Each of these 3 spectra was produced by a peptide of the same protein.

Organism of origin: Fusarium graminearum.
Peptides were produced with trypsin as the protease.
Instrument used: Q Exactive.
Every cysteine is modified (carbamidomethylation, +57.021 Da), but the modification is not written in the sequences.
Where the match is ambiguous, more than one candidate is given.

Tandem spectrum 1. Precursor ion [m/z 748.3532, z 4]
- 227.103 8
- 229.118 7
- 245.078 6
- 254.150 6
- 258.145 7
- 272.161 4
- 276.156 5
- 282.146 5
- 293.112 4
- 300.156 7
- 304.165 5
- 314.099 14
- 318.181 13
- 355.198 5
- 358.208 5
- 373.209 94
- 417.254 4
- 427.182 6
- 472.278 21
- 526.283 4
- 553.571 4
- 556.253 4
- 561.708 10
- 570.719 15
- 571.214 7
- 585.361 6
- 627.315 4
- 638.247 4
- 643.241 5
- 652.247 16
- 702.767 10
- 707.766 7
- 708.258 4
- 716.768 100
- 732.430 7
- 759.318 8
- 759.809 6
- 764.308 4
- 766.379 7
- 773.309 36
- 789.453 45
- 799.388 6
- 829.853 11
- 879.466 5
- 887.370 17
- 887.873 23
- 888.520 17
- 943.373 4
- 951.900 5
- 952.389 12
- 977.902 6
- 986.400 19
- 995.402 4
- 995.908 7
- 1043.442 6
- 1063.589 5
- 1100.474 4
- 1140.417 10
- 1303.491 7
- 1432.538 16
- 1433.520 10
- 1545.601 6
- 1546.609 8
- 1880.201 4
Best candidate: DSDSHTHSDSAYEILDESLVGFLVPEK
Confidence in the match: 0.99
Peak identities:
- 227.103 8 [int PE]
- 229.118 7 [int LD]
- 245.078 6 [int DE]
- 254.150 6 [n/a]
- 258.145 7 [y2-H2O]
- 272.161 4 [n/a]
- 276.156 5 [y2]
- 282.146 5 [n/a]
- 293.112 4 [int YE]
- 300.156 7 [n/a]
- 304.165 5 [int VGF]
- 314.099 14 [n/a]
- 318.181 13 [int GFL]
- 355.198 5 [y3-H2O]
- 358.208 5 [y6-NH3²⁺]
- 373.209 94 [y3]
- 417.254 4 [int LVGF]
- 427.182 6 [n/a]
- 472.278 21 [y4]
- 526.283 4 [n/a]
- 553.571 4 [b15³⁺]
- 556.253 4 [n/a]
- 561.708 10 [b11-H2O²⁺]
- 570.719 15 [b11²⁺]
- 571.214 7 [n/a]
- 585.361 6 [y5]
- 627.315 4 [n/a]
- 638.247 4 [n/a]
- 643.241 5 [n/a]
- 652.247 16 [b12²⁺]
- 702.767 10 [n/a]
- 707.766 7 [b13-H2O²⁺]
- 708.258 4 [n/a]
- 716.768 100 [b13²⁺]
- 732.430 7 [y6]
- 759.318 8 [n/a]
- 759.809 6 [n/a]
- 764.308 4 [b14-H2O²⁺]
- 766.379 7 [n/a]
- 773.309 36 [b14²⁺]
- 789.453 45 [y7]
- 799.388 6 [n/a]
- 829.853 11 [b15²⁺]
- 879.466 5 [n/a]
- 887.370 17 [b16²⁺]
- 887.873 23 [b16²⁺+i]
- 888.520 17 [y8]
- 943.373 4 [n/a]
- 951.900 5 [n/a]
- 952.389 12 [n/a]
- 977.902 6 [n/a]
- 986.400 19 [b18-H2O²⁺]
- 995.402 4 [b18²⁺]
- 995.908 7 [b18²⁺+i]
- 1043.442 6 [n/a]
- 1063.589 5 [n/a]
- 1100.474 4 [n/a]
- 1140.417 10 [b11]
- 1303.491 7 [b12]
- 1432.538 16 [b13]
- 1433.520 10 [n/a]
- 1545.601 6 [b14]
- 1546.609 8 [b14+i]
- 1880.201 4 [n/a]

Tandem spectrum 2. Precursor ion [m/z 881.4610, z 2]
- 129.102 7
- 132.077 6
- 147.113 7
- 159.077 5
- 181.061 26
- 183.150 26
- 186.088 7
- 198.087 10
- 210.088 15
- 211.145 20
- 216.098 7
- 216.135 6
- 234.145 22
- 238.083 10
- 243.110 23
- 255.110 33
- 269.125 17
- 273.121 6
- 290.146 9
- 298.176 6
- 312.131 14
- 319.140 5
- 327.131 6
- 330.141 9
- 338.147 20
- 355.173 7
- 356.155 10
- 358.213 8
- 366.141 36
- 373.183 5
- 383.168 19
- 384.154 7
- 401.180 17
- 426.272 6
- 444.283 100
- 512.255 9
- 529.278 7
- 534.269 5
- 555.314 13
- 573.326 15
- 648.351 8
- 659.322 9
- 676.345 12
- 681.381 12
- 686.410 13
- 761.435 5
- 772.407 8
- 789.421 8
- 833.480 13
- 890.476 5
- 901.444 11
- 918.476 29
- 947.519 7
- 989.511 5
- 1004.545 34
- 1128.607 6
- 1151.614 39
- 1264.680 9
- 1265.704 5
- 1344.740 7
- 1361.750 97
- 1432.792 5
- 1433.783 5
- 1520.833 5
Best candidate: GGQSAPLFGNFLEPLSK
Confidence in the match: 0.99
Peak identities:
- 129.102 7 [y1-H2O]
- 132.077 6 [n/a]
- 147.113 7 [y1]
- 159.077 5 [int SA]
- 181.061 26 [n/a]
- 183.150 26 [int PL-CO]
- 186.088 7 [int GQ]
- 198.087 10 [int QS-H2O]
- 210.088 15 [n/a]
- 211.145 20 [int PL]
- 216.098 7 [int QS]
- 216.135 6 [y2-H2O]
- 234.145 22 [y2]
- 238.083 10 [n/a]
- 243.110 23 [b3]
- 255.110 33 [int GQS-H2O]
- 269.125 17 [n/a]
- 273.121 6 [int GQS]
- 290.146 9 [n/a]
- 298.176 6 [int PLS]
- 312.131 14 [b4-H2O]
- 319.140 5 [int FGN]
- 327.131 6 [n/a]
- 330.141 9 [b4]
- 338.147 20 [n/a]
- 355.173 7 [n/a]
- 356.155 10 [n/a]
- 358.213 8 [int PLF]
- 366.141 36 [n/a]
- 373.183 5 [a5]
- 383.168 19 [b5-H2O]
- 384.154 7 [b5-NH3]
- 401.180 17 [b5]
- 426.272 6 [y4-H2O]
- 444.283 100 [y4]
- 512.255 9 [n/a]
- 529.278 7 [int PLFGN]
- 534.269 5 [n/a]
- 555.314 13 [y5-H2O]
- 573.326 15 [y5]
- 648.351 8 [n/a]
- 659.322 9 [n/a]
- 676.345 12 [int PLFGNF]
- 681.381 12 [y12²⁺]
- 686.410 13 [y6]
- 761.435 5 [n/a]
- 772.407 8 [n/a]
- 789.421 8 [n/a]
- 833.480 13 [y7]
- 890.476 5 [n/a]
- 901.444 11 [n/a]
- 918.476 29 [n/a]
- 947.519 7 [y8]
- 989.511 5 [n/a]
- 1004.545 34 [y9]
- 1128.607 6 [n/a]
- 1151.614 39 [y10]
- 1264.680 9 [n/a]
- 1265.704 5 [n/a]
- 1344.740 7 [n/a]
- 1361.750 97 [y12]
- 1432.792 5 [y13]
- 1433.783 5 [y13+i]
- 1520.833 5 [n/a]

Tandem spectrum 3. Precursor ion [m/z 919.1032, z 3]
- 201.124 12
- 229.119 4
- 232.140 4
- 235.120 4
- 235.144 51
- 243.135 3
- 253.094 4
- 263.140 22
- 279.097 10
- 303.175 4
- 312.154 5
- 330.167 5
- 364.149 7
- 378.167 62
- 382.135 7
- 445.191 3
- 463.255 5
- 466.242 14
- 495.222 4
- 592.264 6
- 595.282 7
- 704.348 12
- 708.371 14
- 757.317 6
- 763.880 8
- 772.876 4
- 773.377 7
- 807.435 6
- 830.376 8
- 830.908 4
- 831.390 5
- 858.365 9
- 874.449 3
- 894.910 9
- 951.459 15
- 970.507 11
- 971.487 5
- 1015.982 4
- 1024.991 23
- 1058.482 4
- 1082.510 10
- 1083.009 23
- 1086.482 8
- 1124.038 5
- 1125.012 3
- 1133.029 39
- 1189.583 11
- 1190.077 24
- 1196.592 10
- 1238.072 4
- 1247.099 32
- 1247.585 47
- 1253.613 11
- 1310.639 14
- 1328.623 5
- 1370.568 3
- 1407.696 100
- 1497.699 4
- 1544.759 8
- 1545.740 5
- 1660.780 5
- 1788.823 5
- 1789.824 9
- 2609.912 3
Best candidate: VYDITDFIEDHPGGPEYVLEYAGR
Confidence in the match: 0.99
Peak identities:
- 201.124 12 [int DI-CO]
- 229.119 4 [int DI]
- 232.140 4 [y2]
- 235.120 4 [int HP]
- 235.144 51 [a2]
- 243.135 3 [int IE]
- 253.094 4 [int DH]
- 263.140 22 [b2]
- 279.097 10 [int YD]
- 303.175 4 [y3]
- 312.154 5 [int DIT-H2O]
- 330.167 5 [int DIT]
- 364.149 7 [int TDF]
- 378.167 62 [b3]
- 382.135 7 [int EDH]
- 445.191 3 [int DITD]
- 463.255 5 [n/a]
- 466.242 14 [y4]
- 495.222 4 [int IEDH]
- 592.264 6 [n/a]
- 595.282 7 [y5]
- 704.348 12 [y13²⁺]
- 708.371 14 [y6]
- 757.317 6 [n/a]
- 763.880 8 [y14-H2O²⁺]
- 772.876 4 [y14²⁺]
- 773.377 7 [y14²⁺+i]
- 807.435 6 [y7]
- 830.376 8 [y15²⁺]
- 830.908 4 [n/a]
- 831.390 5 [n/a]
- 858.365 9 [n/a]
- 874.449 3 [n/a]
- 894.910 9 [y16²⁺]
- 951.459 15 [y17²⁺]
- 970.507 11 [y8]
- 971.487 5 [n/a]
- 1015.982 4 [y18-H2O²⁺]
- 1024.991 23 [y18²⁺]
- 1058.482 4 [n/a]
- 1082.510 10 [y19²⁺]
- 1083.009 23 [y19²⁺+i]
- 1086.482 8 [n/a]
- 1124.038 5 [y20-H2O²⁺]
- 1125.012 3 [n/a]
- 1133.029 39 [y20²⁺]
- 1189.583 11 [y21²⁺]
- 1190.077 24 [y21²⁺+i]
- 1196.592 10 [y10]
- 1238.072 4 [y22-H2O²⁺]
- 1247.099 32 [y22²⁺]
- 1247.585 47 [n/a]
- 1253.613 11 [y11]
- 1310.639 14 [y12]
- 1328.623 5 [y23²⁺]
- 1370.568 3 [n/a]
- 1407.696 100 [y13]
- 1497.699 4 [n/a]
- 1544.759 8 [y14]
- 1545.740 5 [n/a]
- 1660.780 5 [n/a]
- 1788.823 5 [y16]
- 1789.824 9 [y16+i]
- 2609.912 3 [n/a]

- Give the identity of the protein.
  Ceramide very long chain fatty acid hydroxylase (FUG_LOCUS89429, A0A2H3HAP7, Gibberella zeae).

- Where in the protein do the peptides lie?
  VYDITDFIEDHPGGPEYVLEYAGR (31-54), DSDSHTHSDSAYEILDESLVGFLVPEK (62-88), GGQSAPLFGNFLEPLSK (175-191).

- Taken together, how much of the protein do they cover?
  That is 68 of 379 residues, so 18%.